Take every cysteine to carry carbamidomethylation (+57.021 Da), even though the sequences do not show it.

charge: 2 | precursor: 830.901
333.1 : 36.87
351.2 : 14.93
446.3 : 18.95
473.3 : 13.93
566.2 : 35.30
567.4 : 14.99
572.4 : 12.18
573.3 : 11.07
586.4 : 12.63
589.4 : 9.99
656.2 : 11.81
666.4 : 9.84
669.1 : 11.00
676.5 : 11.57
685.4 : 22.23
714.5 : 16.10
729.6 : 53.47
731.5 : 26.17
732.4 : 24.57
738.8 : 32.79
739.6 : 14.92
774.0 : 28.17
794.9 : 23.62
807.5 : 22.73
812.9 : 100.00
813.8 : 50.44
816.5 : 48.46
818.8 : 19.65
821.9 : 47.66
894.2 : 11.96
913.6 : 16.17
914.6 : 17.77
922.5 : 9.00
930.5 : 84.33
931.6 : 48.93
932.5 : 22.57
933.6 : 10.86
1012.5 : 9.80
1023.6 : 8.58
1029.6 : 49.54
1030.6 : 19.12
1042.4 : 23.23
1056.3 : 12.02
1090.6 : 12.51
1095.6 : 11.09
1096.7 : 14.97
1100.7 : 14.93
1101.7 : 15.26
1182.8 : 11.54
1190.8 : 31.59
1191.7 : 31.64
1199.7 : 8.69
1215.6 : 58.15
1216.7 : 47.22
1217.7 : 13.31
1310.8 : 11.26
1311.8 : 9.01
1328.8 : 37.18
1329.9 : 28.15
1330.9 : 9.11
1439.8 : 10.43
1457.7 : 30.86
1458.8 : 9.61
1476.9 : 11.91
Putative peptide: NAFLS(fo)AVNSYSQFGK
Confidence: very likely
Also possible: -
Mods: formylation on S5; Chemical formula: C75H109N19O24; Calculated monoisotopic mass: 1659.7893 Da; Matched intensity: 57%; Backbone bonds with an ion: 13 of 14; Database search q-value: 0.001
Peak assignments:
* 351.2 = y3
* 566.2 = y5
* 729.6 = y6
* 816.5 = y7
* 930.5 = y8
* 1029.6 = y9
* 1100.7 = y10
* 1215.6 = y11
* 1328.8 = y12
* 738.8 = y13^2
* 774.0 = y14^2
* 333.1 = b3
* 446.3 = b4
* 731.5 = b7
* 1095.6 = b10
* 1182.8 = b11
* 1457.7 = b13
* 1012.5 = y9-17
* 714.5 = b7-17
* 914.6 = b9-18
* 1439.8 = b13-18
* 1310.8 = b12 or y12-18
* 821.9 = parent-18^2
* 567.4 = y5 13C
* 931.6 = y8 13C
* 1030.6 = y9 13C
* 1216.7 = y11 13C
* 1329.9 = y12 13C
* 1458.8 = b13 13C

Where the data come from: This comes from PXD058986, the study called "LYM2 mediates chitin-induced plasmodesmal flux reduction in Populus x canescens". organism=Populus tremula x Populus alba. The study asks whether poplar LYM2 paralogs and PcLYM2-2 splice variants are made as proteins and bind chitin. Leaf protein extracts of soil-grown grey poplar were enriched on chitin magnetic beads, and the pull-downs were separated by SDS-PAGE, digested in-gel and analysed by LC-MS/MS; there is no control group. Enzyme: trypsin. Measured on LTQ Orbitrap Velos. Fragment tolerance: 0.5 m/z.